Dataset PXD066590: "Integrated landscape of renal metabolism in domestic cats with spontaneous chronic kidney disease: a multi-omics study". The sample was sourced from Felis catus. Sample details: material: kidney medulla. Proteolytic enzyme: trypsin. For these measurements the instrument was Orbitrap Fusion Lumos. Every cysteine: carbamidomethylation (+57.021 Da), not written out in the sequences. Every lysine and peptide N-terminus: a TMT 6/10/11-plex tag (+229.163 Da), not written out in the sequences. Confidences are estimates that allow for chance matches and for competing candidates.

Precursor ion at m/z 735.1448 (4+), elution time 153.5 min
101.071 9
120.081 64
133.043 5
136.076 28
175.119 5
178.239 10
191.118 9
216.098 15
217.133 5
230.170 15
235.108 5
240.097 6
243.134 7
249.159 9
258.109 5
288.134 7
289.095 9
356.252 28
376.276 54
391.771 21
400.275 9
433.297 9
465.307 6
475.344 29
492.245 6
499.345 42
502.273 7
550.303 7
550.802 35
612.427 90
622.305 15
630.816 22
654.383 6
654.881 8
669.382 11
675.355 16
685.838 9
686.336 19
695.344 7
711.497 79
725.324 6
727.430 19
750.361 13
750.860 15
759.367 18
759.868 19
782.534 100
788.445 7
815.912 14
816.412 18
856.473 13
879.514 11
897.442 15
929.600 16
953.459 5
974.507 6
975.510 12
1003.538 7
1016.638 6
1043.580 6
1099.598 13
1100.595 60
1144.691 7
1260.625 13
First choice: GLVLVAFSQYLQQ[Deamidated]CPFEDHVK (moderate) / GLVLVAFSQYLQ[Deamidated]QCPFEDHVK (very low)
Protein match: Albumin (ALB, P49064); Organism: Felis catus; Measured neutral mass: 2936.550 Da
Labelled peaks (first sequence): 101.07: Imm-Q, 120.08: Imm-F, 133.04: Imm-C(cam), 136.08: Imm-Y, 216.10: int. SQ, 230.17: cleaved tag, 235.11: int. FS, 258.11: int. QQ[Deamidated], 376.28: y1, 400.28: b2, 475.34: y2, 492.25: int. SQYL, 499.35: b3, 502.27: y6^2, 550.80: y7^2, 612.43: b4, 622.31: y8-NH3^2, 630.82: y8^2, 686.34: y9-H2O^2, 695.34: y9^2, 711.50: b5, 725.32: int. PFEDHV, 727.43: y4, 750.36: y10-H2O^2, 750.86: y10-NH3^2, 759.37: y10^2, 759.87: y10^2 iso1, 782.53: b6, 815.91: y11^2, 816.41: y11^2 iso1, 856.47: y5, 897.44: y12^2, 929.60: b7, 1003.54: y6, 1016.64: b8, 1100.60: y7, 1144.69: b9, 1260.63: y8